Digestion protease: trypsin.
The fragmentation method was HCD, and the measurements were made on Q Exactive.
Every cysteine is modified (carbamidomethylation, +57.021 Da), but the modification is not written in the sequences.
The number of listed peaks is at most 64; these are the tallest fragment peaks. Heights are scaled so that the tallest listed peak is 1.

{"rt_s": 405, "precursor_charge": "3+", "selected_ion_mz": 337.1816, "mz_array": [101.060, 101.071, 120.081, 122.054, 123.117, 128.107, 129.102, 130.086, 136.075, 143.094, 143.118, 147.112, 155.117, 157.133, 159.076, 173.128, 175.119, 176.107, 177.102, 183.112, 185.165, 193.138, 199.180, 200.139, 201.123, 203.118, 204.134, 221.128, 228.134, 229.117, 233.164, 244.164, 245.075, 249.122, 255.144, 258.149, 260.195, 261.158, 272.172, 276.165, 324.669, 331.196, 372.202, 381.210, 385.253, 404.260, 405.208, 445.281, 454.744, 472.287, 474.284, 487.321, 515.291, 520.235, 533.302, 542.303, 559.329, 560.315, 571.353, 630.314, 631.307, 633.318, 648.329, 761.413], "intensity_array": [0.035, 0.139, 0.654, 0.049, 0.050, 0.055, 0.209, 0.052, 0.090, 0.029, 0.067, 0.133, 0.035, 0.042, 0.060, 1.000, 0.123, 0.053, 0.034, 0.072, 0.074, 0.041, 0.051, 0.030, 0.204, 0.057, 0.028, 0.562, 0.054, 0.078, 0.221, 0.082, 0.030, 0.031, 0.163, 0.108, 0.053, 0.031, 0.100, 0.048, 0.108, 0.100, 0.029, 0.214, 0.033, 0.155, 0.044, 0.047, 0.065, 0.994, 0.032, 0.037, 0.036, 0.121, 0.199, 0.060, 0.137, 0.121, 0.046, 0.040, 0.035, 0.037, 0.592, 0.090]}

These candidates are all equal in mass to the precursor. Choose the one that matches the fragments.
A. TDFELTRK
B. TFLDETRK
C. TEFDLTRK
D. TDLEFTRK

B, i.e. TFLDETRK. Matched b and y ions per candidate: 3 for A, 9 for B, 3 for C and 4 for D.

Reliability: 99%
Fragment matches: immonium F 120.081; y1-H2O 129.102; y1-NH3 130.086; y1 147.112; a2 221.128; b2 249.122; y4-H2O^2 258.149; y5^2 324.669; y6-H2O^2 372.202; y6^2 381.210; y3 404.260; y7^2 454.744; y4-H2O 515.291; y4 533.302; y5-H2O 630.314; y5-NH3 631.307; y5 648.329; y6 761.413